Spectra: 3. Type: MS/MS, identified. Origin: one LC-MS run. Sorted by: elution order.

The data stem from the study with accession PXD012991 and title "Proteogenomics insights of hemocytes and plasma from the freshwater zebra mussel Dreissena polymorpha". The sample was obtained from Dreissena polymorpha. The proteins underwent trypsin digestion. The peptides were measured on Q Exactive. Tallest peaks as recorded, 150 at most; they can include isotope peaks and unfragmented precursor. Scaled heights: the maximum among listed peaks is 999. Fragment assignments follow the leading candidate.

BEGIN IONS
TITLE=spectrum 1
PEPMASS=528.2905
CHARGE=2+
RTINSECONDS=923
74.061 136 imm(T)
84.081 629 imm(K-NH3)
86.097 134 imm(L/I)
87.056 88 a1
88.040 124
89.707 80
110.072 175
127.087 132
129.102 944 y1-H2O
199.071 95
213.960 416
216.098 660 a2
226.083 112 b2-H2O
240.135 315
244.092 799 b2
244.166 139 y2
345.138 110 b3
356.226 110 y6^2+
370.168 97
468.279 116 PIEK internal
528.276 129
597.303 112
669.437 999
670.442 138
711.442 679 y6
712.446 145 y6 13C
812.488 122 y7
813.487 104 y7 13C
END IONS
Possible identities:
#1 NETPIEKPK, probability 0.90
Mods: none
Precursor mass error: +0.5 ppm
Bonds covered: 3 of 8
Source protein: Microtubule-associated protein futsch (DPMN_103399, A0A9D4H9P8)
Precursor neutral mass: 1054.566 Da
Order not fixed by the main ion series: N1-E2, P4-K7, P8-K9

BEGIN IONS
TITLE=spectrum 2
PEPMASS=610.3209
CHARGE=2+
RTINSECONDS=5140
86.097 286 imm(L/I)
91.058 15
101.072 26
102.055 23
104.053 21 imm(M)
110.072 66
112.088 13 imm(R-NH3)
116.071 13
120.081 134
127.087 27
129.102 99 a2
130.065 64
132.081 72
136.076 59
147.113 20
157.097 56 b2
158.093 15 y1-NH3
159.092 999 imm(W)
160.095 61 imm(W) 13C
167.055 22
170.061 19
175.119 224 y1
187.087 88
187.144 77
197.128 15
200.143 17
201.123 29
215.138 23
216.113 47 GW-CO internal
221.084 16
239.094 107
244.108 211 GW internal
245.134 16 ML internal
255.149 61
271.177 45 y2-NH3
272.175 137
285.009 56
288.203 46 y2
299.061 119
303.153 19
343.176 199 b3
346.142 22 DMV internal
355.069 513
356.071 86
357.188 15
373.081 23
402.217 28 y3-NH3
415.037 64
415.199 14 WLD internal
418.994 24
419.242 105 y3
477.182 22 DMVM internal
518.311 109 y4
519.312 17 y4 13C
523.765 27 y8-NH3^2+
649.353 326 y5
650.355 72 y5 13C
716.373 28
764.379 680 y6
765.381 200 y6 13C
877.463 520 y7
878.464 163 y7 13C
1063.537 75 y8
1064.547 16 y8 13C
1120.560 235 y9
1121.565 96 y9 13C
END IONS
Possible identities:
#1 VGWLDMVMLR, probability 0.99
Mods: none
Precursor mass error: +1.6 ppm
Bonds covered: 9 of 9
Precursor neutral mass: 1218.627 Da
Order not fixed by the main ion series: none

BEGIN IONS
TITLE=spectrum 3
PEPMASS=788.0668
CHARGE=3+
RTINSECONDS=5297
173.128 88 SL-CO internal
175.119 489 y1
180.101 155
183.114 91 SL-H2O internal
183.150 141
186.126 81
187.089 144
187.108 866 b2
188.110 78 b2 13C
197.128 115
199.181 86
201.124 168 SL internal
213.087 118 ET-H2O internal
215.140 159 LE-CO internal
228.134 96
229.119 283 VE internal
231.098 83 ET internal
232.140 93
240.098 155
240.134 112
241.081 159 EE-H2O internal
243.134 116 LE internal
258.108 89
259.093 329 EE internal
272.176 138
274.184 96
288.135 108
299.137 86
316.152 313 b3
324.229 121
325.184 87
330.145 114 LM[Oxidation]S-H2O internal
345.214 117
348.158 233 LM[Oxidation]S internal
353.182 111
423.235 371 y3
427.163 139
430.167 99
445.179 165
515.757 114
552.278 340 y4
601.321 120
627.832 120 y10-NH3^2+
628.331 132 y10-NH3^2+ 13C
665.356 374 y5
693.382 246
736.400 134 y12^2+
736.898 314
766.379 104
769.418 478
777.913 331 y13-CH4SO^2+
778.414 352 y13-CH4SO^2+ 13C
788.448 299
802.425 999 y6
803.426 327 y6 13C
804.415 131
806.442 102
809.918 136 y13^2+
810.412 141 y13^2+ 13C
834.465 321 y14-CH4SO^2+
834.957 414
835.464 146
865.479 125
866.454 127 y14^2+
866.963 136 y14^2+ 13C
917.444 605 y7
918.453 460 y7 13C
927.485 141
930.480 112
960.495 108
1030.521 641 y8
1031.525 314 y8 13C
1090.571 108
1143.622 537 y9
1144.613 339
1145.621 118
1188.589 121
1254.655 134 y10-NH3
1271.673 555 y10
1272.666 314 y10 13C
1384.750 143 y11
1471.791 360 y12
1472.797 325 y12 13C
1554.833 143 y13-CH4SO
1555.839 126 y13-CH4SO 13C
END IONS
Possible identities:
#1 SVEEWLM[Oxidation]SLQLLDHLETFR, probability 0.99
Mods: oxidation on M7
Precursor mass error: +4.7 ppm
Bonds covered: 15 of 18
Source protein: SAM domain-containing protein (DPMN_014139, A0A9D4S2F3)
Precursor neutral mass: 2361.179 Da
Order not fixed by the main ion series: S1-V2, E4-W5, T17-F18